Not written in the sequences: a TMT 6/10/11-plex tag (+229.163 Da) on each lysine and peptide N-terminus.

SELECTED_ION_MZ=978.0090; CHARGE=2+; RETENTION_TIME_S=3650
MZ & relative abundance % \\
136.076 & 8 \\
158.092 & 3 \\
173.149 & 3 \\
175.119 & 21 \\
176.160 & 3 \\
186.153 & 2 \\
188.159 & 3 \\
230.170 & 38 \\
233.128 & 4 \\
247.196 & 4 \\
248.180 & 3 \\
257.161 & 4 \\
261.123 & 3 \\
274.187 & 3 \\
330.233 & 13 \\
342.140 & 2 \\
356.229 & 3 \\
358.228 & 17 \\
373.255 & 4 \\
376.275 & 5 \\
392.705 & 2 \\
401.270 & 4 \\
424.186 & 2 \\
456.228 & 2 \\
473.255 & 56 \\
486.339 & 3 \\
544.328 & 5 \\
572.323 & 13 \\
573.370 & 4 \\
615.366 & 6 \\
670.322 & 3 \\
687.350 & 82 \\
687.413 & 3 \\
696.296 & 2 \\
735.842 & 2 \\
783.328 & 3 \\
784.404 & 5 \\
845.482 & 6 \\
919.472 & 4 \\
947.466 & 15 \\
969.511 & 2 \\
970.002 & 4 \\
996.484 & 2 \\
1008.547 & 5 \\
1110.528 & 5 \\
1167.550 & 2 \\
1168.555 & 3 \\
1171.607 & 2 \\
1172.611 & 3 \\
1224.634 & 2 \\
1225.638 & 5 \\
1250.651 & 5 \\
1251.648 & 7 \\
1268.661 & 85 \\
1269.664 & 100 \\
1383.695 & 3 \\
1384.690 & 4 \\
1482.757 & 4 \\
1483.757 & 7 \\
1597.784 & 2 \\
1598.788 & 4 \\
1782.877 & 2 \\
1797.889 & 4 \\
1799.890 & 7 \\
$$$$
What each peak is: 136.076 [immonium Y], 158.092 [y1-NH3], 175.119 [y1], 230.170 [cleaved tag], 233.128 [PY-CO internal], 257.161 [y2-NH3], 261.123 [PY internal], 274.187 [y2], 330.233 [a1], 356.229 [y3-NH3], 358.228 [b1], 373.255 [y3], 424.186 [PYY internal], 456.228 [b2-NH3], 473.255 [b2], 486.339 [y4], 544.328 [a3], 572.323 [b3], 573.370 [y5], 670.322 [b4-NH3], 687.350 [b4], 687.413 [y6], 696.296 [PYYGTN internal], 784.404 [b5], 845.482 [y8], 919.472 [a6], 947.466 [b6], 1008.547 [y9], 1110.528 [b7], 1167.550 [b8], 1168.555 [b8 iso1], 1171.607 [y10], 1172.611 [y10 iso1], 1250.651 [y11-H2O], 1251.648 [y11-H2O iso1], 1268.661 [y11], 1269.664 [y11 iso1], 1383.695 [y12], 1384.690 [y12 iso1], 1482.757 [y13], 1483.757 [y13 iso1], 1597.784 [y14], 1598.788 [y14 iso1]
Plausible peptides: {"QDVDPYYGTNSIVVR": "99%"}
Modified residues: only the fixed ones
Calculated mass: 1953.9999 Da
Mass error: +1.8 ppm
From protein: Copper homeostasis protein cutC homolog (CG6136, Q9VF71)
Location: 237-251
Organism: Drosophila melanogaster
Observed mass: 1954.003 Da
Order not fixed by the main ion series: none

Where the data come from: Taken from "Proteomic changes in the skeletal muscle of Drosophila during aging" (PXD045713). Origin (species): Drosophila melanogaster. Conditions of this sample: run type: fraction series; strain: w1118; material: thorax (skeletal muscle), male; mixed conditions: age 1 week and 8 weeks; fraction: 7. Proteins were cut into peptides with trypsin. MS/MS on Orbitrap Fusion, fragmentation by HCD.